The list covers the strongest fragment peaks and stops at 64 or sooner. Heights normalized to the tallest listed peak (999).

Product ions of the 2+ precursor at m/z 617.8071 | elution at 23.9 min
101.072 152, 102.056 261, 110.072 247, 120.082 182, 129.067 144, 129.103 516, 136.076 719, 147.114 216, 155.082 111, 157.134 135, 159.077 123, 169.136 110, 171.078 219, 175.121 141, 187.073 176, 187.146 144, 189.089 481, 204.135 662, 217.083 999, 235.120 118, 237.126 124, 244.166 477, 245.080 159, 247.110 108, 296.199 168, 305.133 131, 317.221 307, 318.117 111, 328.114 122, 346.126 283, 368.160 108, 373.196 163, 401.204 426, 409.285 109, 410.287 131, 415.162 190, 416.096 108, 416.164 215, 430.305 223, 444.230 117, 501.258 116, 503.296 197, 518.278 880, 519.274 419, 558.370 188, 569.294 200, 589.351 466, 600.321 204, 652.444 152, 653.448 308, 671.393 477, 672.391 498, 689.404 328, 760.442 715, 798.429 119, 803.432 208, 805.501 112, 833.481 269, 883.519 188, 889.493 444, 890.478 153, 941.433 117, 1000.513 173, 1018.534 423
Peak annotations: 217.08 b(2) | 760.44 y(7) | 204.14 y(2) | 129.10 y(1)-H2O | 672.39 y(6)-NH3 | 189.09 a(2) | 889.49 y(8) | 1018.53 y(9) | 689.40 y(6) | 317.22 y(3) | 346.13 b(3) | 102.06 E immonium | 430.31 y(4) | 147.11 y(1) | 558.37 y(5) | 1000.51 y(9)-H2O | 373.20 internal MQI | 101.07 Q immonium | 328.11 b(3)-H2O | 444.23 internal AMQI | 501.26 y(9)-NH3++
Peptide call: TDEEAMQIIGK (confidence 99%)
PTMs: none; Mass error: +6.9 ppm; Bond coverage: 9 of 10; Measured neutral mass: 1233.600 Da; Specificity: one end was not made by the enzyme; Stretches of unproven order: T1-D2

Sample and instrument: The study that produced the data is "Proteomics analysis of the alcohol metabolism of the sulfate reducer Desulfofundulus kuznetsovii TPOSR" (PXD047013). Sample: Desulfofundulus sp. TPOSR. Recorded for this sample: strain: TPOSR (DSM 110707); genome: GCF_011393055.1; material: cells; treatment: methanol (20 mM) as electron donor; time: mid-exponential phase. Enzyme used for proteolysis: trypsin. Mass spectrometer: Orbitrap Exploris 480. Fragmentation method: HCD.